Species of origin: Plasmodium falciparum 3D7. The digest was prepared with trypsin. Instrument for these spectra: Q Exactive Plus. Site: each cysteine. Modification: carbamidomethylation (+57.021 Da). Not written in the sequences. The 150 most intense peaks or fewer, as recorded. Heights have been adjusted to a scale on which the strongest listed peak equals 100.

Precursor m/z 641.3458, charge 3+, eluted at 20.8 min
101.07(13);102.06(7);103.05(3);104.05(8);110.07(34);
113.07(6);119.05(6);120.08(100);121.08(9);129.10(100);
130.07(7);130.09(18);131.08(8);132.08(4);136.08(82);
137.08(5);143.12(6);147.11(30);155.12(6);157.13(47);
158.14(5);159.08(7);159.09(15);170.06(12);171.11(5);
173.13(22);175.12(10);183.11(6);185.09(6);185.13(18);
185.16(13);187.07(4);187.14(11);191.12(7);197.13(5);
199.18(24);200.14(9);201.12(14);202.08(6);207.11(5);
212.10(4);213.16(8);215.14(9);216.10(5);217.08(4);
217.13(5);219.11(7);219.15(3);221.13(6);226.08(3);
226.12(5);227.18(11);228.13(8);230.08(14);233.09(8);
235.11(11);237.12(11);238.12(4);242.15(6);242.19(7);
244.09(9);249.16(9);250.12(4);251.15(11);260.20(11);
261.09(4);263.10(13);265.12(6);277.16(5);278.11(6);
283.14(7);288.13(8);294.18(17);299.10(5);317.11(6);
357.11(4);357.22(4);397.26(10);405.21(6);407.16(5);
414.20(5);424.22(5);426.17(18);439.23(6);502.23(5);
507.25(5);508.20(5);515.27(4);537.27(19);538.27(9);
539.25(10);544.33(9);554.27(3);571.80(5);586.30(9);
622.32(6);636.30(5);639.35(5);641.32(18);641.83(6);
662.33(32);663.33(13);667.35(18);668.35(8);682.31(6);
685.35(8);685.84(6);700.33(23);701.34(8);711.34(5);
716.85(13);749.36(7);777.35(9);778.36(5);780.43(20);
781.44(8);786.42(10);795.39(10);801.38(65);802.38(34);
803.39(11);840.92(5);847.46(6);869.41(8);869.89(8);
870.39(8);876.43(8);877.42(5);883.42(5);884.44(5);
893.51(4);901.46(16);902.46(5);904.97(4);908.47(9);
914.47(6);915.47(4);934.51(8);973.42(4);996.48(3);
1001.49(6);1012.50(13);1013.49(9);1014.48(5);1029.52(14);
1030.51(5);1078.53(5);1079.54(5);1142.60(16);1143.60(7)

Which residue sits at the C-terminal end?
That is lysine (K).

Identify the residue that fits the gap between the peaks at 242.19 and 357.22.
The residue mass of aspartate (D) is 115.03, which matches the gap of 115.03.

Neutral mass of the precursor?
Computed: 1921.016 Da. Method: (m/z − 1.00728) × 3.

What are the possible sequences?
IKDFYILQDNQFHLK (99%)

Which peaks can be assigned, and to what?
101.07,imm(Q)
110.07,imm(H)
120.08,imm(F)
121.08,imm(F) isotope
129.10,y1-H2O
130.09,y1-NH3
136.08,imm(Y)
137.08,imm(Y) isotope
147.11,y1
242.19,b2
260.20,y2
357.22,b3
397.26,y3
424.22,internal FYI
426.17,internal DFY
539.25,internal DFYI
544.33,y4
571.80,y9++
639.35,a5
667.35,b5
668.35,b5 isotope
780.43,b6
781.44,b6 isotope
786.42,y6
840.92,y13++
893.51,b7
901.46,y7
902.46,y7 isotope
904.97,y14++
1012.50,y8-NH3
1029.52,y8
1030.51,y8 isotope
1142.60,y9
1143.60,y9 isotope

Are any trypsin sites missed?
Missed sites: 1, after K2.

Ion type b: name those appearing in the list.
b2, b3, b5, b6 and b7.

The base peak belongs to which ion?
You are looking at imm(F) at m/z 120.08, which corresponds to the immonium ion of phenylalanine.

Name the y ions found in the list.
y1, y2, y3, y4, y6, y7, y8, y9, y13 and y14.